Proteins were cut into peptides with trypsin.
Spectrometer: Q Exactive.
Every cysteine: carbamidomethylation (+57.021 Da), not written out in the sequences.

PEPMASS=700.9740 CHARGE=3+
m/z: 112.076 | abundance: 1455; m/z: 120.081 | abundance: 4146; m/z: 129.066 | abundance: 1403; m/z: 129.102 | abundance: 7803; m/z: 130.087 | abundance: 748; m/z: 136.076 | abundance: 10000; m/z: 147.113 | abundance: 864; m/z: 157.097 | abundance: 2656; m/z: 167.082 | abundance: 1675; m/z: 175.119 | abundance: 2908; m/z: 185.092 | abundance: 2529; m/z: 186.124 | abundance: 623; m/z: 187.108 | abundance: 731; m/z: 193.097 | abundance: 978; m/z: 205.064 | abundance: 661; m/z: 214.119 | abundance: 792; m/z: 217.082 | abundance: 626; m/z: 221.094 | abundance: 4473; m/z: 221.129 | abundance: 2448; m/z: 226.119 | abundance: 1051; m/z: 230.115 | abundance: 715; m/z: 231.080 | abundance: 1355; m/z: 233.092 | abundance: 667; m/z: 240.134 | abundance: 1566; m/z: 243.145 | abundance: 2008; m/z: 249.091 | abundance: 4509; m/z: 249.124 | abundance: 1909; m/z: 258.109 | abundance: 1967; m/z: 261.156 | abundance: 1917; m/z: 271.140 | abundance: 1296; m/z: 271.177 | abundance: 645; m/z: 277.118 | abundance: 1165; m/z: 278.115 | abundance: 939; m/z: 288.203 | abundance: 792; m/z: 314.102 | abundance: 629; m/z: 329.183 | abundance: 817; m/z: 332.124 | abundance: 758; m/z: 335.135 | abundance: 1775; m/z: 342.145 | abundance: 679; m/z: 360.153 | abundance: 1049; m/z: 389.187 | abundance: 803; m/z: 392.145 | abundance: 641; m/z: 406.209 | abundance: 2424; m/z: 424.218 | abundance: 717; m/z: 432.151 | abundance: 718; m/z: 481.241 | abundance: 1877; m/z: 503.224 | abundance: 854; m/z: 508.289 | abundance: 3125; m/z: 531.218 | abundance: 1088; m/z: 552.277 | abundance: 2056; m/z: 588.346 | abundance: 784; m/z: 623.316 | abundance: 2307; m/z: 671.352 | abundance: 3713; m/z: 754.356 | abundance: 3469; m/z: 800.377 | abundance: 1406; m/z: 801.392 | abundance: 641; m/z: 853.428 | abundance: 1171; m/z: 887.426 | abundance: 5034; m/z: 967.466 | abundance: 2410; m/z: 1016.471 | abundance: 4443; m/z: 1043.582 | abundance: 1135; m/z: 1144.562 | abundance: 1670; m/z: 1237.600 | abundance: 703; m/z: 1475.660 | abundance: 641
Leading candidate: M[Oxidation]TTFEDSEKESEYGYIR (99%)
PTMs: oxidation on M1; Chemical formula: C90H133N21O35S; Theoretical neutral mass: 2099.8994 Da; Matched intensity: 48%
Peak assignments:
Y immonium 136.076
y7 887.426
b2 249.091
a2 221.094
y8 1016.471
F immonium 120.081
y5 671.352
y4 508.289
y1 175.119
b2-CH4SO 185.092
int TF-CO 221.129
int TF 249.124
y9 1144.562
b2-H2O 231.080
int FE 277.118
y2 288.203
b3-H2O 332.124
y2-NH3 271.177
int FED 392.145
y12 1475.660
int SE 217.082